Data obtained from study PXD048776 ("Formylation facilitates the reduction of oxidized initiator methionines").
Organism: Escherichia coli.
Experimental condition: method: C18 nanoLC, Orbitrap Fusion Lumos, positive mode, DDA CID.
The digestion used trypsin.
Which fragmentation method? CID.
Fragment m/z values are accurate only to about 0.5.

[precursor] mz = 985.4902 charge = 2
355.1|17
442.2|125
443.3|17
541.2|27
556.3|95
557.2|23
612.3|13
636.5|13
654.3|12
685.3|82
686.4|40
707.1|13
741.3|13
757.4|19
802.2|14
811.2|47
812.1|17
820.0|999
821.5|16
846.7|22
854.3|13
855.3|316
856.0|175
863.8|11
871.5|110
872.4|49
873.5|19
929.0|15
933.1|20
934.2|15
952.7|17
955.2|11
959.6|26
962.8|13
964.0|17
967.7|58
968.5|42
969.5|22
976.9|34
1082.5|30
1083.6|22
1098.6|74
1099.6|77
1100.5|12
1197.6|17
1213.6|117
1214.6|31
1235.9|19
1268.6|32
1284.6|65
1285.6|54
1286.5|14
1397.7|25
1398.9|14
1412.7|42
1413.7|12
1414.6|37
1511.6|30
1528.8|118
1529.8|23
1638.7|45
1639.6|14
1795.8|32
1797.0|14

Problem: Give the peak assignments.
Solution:
442.2,y4
443.3,y4+i
556.3,y5
557.2,y5+i
685.3,y6
686.4,b6
820.0,y14(2+)
855.3,y15(2+) or b8-17
871.5,y7
872.4,b8
873.5,b8+i
1082.5,b10-17
1083.6,b10-17+i
1098.6,y9
1099.6,b10
1100.5,b10+i
1213.6,y10
1214.6,y10+i
1268.6,b11-17
1284.6,y11
1285.6,b11
1286.5,b11+i
1397.7,b12-17
1398.9,b12-17+i
1412.7,y12
1413.7,y12+i
1414.6,b12
1511.6,b13-17
1528.8,b13
1529.8,b13+i
1638.7,y14
1639.6,y14+i
1795.8,b16
1797.0,b16+i

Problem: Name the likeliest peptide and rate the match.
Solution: LFAPEQADLNWENPAVR
Match confidence: very strong, 99%

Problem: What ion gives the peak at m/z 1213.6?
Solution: The peak at m/z 1213.6 belongs to y10, i.e. the last 10 residues (DLNWENPAVR), charge 1+.

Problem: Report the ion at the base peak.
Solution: The peak at m/z 820.0 is y14(2+): the last 14 residues (PEQADLNWENPAVR), charge 2+.

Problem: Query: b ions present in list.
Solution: b6, b8, b10, b11, b12, b13 and b16.

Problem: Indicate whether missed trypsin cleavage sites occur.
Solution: There are none.